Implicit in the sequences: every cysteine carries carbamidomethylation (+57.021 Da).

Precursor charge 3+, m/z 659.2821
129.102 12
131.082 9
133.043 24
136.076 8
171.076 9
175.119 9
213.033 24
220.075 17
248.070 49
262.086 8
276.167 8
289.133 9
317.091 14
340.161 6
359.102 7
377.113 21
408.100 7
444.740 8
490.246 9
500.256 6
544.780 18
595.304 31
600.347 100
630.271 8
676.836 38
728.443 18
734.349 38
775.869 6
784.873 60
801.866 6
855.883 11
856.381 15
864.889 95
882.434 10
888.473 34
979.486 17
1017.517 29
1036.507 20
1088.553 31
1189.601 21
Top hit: SCCTDYTAECKPQVTR
Probability: 99%
Chemical formula: C78H126N24O30S3
Theoretical neutral mass: 1974.8234 Da
Source protein: Vitronectin (VTN, P04004)
Location: 49-64
Taxon: Homo sapiens
Stretches of unproven order: P12-V14
Ions assigned: 133.043 -> C(cam) immonium | 136.076 -> Y immonium | 175.119 -> y1 | 220.075 -> a2 | 248.070 -> b2 | 262.086 -> internal CT | 276.167 -> y2 | 289.133 -> internal CK | 359.102 -> internal CTD-H2O | 377.113 -> internal CTD | 408.100 -> b3 | 444.740 -> y7^2 | 500.256 -> y8-H2O^2 | 544.780 -> y9^2 | 595.304 -> y10^2 | 600.347 -> y5 | 630.271 -> y15^3 | 676.836 -> y11^2 | 728.443 -> y6 | 734.349 -> y12^2 | 775.869 -> y13-H2O^2 | 784.873 -> y13^2 | 855.883 -> y14-H2O^2 | 856.381 -> y14-NH3^2 | 864.889 -> y14^2 | 888.473 -> y7 | 1017.517 -> y8 | 1088.553 -> y9 | 1189.601 -> y10

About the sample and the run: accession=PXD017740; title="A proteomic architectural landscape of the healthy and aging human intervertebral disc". Taxon: Homo sapiens. Spatial proteomics of human lumbar intervertebral discs from a young and an aged cadaver, sampling 11 locations (outer and inner annulus fibrosus, nucleus pulposus and transition zone) across three disc levels to build a reference proteome and describe age-related changes. The proteins underwent trypsin digestion. Fragmentation: HCD; instrument: Orbitrap Fusion Lumos.